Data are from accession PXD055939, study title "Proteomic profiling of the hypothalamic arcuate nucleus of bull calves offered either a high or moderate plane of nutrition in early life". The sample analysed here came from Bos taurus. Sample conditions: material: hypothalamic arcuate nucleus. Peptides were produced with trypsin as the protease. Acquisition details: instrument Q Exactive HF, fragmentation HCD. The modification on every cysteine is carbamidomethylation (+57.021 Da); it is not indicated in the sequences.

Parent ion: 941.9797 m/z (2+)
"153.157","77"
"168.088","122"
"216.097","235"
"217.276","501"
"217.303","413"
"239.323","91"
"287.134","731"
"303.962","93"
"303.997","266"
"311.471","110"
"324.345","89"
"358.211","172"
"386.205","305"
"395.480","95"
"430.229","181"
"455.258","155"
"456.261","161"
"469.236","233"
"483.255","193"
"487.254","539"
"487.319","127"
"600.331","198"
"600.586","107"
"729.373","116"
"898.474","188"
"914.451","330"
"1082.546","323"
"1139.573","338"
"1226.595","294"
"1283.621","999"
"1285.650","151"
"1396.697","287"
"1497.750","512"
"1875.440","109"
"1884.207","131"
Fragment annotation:
- y4, 430.229
- y7 +ELG, 729.373
- y9 +GQ, 914.451
- y11 +PA, 1082.546
- y12 +G, 1139.573
- y13 +S, 1226.595
- y16 +TLG, 1497.750
- b2 +TN, 216.097
- b3 +A, 287.134
- b4 +V, 386.205
- b5 +T, 487.254
- b6 +L, 600.331
- b10, 898.474
- b14, 1283.621
- b15 +L, 1396.697
- b5-H2O, 469.236
- a4, 358.211
Putative peptide: TNAVTLGSGPAGQELGPGEK (firm)
Modified residues: none
Elemental formula: C79H131N23O30
Error: +0.9 ppm
Backbone bonds with an ion: 14 of 19
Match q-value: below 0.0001
Species: Bos taurus